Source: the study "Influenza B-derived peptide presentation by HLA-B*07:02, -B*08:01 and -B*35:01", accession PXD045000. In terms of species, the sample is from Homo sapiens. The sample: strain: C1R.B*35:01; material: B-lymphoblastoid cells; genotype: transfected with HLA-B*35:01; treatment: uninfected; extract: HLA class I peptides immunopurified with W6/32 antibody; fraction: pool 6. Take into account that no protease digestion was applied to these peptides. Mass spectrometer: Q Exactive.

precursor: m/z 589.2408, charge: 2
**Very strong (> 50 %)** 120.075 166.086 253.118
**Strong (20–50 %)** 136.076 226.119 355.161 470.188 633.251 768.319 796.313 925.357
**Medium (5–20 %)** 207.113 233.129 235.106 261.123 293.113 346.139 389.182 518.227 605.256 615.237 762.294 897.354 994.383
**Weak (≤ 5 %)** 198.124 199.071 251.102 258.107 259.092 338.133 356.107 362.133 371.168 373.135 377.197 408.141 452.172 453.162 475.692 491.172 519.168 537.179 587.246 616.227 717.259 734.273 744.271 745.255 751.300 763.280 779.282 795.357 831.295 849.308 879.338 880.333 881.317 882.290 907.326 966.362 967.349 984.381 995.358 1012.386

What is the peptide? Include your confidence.
- YPQEDYESF [high]

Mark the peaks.
- 136.076: Y immonium
- 166.086: y1
- 198.124: internal-PQ-28
- 226.119: internal-PQ
- 233.129: a2
- 235.106: y2-18
- 253.118: y2
- 258.107: internal-QE
- 261.123: b2
- 293.113: internal-YE
- 355.161: internal-PQE
- 371.168: b3-18
- 373.135: internal-QED
- 389.182: b3
- 408.141: internal-EDY
- 470.188: internal-PQED
- 518.227: b4
- 537.179: internal-EDYE
- 605.256: a5
- 615.237: b5-18
- 616.227: b5-17
- 633.251: b5
- 762.294: internal-PQEDYE
- 768.319: a6
- 779.282: b6-17
- 796.313: b6
- 925.357: b7
- 994.383: b8-18
- 995.358: b8-17
- 1012.386: b8

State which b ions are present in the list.
b2, b3, b4, b5, b6, b7 and b8.

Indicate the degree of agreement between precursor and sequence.
The m/z should be 589.2378 in theory, so the error is +5.0 ppm.

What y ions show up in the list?
y1 and y2.

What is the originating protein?
C-myc promoter-binding protein (DENND4A, Q7Z401), residues 216 to 224.